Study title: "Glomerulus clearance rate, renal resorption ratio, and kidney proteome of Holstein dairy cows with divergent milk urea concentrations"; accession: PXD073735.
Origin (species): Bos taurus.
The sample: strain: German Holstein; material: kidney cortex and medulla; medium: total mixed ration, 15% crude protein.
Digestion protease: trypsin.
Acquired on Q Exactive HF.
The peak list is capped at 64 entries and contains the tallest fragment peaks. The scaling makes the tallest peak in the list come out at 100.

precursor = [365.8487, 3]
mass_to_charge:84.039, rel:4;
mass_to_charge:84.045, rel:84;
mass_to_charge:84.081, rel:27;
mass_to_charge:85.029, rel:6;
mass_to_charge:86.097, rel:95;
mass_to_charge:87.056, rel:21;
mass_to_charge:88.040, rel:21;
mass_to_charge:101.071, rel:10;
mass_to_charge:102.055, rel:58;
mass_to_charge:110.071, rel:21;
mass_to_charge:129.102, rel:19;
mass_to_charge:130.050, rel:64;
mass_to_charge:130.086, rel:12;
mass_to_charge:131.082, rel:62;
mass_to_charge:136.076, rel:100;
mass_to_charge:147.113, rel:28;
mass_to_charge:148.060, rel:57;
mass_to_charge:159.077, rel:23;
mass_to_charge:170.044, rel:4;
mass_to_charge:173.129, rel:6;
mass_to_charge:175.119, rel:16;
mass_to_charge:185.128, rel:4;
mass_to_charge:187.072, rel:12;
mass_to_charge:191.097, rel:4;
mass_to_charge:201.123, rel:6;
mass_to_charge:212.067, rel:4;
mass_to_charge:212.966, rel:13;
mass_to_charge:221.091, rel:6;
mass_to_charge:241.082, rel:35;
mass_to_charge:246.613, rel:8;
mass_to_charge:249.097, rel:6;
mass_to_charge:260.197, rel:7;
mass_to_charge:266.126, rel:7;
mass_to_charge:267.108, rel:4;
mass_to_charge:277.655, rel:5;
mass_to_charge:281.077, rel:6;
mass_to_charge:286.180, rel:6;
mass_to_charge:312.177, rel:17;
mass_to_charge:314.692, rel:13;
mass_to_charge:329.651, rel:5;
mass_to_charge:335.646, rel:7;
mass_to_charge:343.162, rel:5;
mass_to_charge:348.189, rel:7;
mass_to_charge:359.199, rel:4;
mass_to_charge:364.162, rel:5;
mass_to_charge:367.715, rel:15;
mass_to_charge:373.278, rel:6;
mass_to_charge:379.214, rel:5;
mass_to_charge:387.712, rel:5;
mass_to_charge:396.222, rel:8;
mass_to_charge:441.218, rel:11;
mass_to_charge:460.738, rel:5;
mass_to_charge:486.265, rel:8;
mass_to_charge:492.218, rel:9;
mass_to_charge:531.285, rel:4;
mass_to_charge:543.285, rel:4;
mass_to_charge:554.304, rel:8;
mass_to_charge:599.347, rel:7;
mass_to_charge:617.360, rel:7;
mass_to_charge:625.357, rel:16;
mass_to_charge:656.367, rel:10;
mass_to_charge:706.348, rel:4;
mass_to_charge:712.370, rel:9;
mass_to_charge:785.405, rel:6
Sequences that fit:
1. KKNDIYGEE	90%
Mods: none
Formula: C47H74N12O18
Calculated monoisotopic mass: 1094.5244 Da
Backbone bonds with an ion: 4 of 8
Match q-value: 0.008
Protein match: Rab GDP dissociation inhibitor beta (GDI2, P50397)
Species: Bos taurus
Matched peaks: {"y1 +E": 148.06, "b2(2+) +KK": 129.10, "b4 +ND": 486.27, "b5 +I": 599.35, "y1-H2O": 130.05, "internal-NDI": 343.16, "imm(E-H2O)": 84.05, "imm(K-NH3)": 84.08, "imm(L/I)": 86.10, "imm(N)": 87.06, "imm(D)": 88.04, "imm(E)": 102.06, "imm(Y)": 136.08}